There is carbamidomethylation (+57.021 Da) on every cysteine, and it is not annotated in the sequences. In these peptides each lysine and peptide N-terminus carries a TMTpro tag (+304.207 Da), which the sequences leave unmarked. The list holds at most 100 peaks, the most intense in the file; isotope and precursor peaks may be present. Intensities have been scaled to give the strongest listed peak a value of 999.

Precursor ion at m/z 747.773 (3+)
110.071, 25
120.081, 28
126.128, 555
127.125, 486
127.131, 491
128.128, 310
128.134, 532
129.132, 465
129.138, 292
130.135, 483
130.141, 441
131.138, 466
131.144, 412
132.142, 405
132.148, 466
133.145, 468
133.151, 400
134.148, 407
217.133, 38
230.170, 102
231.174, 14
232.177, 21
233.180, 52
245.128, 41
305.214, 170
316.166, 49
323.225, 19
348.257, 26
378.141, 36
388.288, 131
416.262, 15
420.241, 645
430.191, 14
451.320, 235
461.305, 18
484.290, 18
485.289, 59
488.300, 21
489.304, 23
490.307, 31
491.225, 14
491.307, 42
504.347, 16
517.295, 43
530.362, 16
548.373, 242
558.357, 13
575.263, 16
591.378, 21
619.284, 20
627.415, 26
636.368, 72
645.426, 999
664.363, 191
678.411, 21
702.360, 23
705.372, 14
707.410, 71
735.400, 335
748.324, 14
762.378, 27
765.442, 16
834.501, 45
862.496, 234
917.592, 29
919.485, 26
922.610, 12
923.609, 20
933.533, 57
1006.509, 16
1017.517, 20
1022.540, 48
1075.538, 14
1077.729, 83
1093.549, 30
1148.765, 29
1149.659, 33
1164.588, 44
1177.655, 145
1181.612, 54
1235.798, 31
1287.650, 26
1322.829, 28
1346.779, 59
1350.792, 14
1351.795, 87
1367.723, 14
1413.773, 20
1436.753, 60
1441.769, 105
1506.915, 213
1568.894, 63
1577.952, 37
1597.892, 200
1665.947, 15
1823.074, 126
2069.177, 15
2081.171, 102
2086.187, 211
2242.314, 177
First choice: DPFAPSSSAKPPK
Assignment confidence: very strong
Mods: only the fixed ones; Matched intensity: 81%; Cleavages seen: 11 of 12; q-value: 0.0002; From protein: Epidermal growth factor receptor substrate 15-like 1 (Eps15l1, A0A8I6A726); Position in protein: 855-867; Taxon: Rattus norvegicus; Observed mass: 2240.297 Da; Residues whose order the peaks leave open: P5-S6
Peak assignments: 120.08 immonium F, 126.13 reporter, 127.13 reporter, 127.13 reporter, 128.13 reporter, 128.13 reporter, 129.13 reporter, 129.14 reporter, 130.14 reporter, 130.14 reporter, 131.14 reporter, 131.14 reporter, 132.14 reporter, 132.15 reporter, 133.15 reporter, 133.15 reporter, 134.15 reporter, 217.13 int. PF-CO, 245.13 int. PF, 305.21 whole tag, 316.17 int. PFA, 420.24 b(1), 430.19 int. PSSSA, 451.32 y(1), 489.30 a(2), 504.35 int. AK, 517.30 b(2), 530.36 y(2)-H2O, 548.37 y(2), 591.38 int. SAK, 627.42 y(3)-H2O, 636.37 a(3), 645.43 y(3), 664.36 b(3), 678.41 int. SSAK, 707.41 a(4), 735.40 b(4), 862.50 int. PSSSAK, 919.49 b(6), 1006.51 b(7), 1075.54 b(8)-H2O, 1077.73 y(4), 1093.55 b(8), 1148.77 y(5), 1164.59 b(9), 1235.80 y(6), 1322.83 y(7), 1506.92 y(9), 1577.95 y(10)

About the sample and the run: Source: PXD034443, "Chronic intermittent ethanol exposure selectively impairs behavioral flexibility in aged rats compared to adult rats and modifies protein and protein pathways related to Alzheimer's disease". Organism(s): Rattus norvegicus. Experimental condition: material: hippocampus; time: young adult (8 weeks old at start); tmt mix: ethanol gavage and water gavage rats; fraction: 11. Proteolysis: trypsin. The instrument used was Q Exactive HF.